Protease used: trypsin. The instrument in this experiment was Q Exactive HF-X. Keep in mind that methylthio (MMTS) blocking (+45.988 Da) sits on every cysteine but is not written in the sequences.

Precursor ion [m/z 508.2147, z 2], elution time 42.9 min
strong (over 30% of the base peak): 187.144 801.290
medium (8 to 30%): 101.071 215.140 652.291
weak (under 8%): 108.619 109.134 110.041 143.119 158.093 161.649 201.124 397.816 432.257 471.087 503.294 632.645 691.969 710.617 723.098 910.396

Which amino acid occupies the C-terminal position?
Arginine (R)

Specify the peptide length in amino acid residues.
Number of residues: 9.

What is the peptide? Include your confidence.
1. TLCCATVGR: 99%

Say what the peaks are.
432.257 (y4), 503.294 (y5), 652.291 (y6), 801.290 (y7), 215.140 (b2), 158.093 (y1-NH3), 187.144 (a2), 201.124 (internal TV), 471.087 (internal CCAT)

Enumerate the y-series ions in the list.
y4, y5, y6 and y7.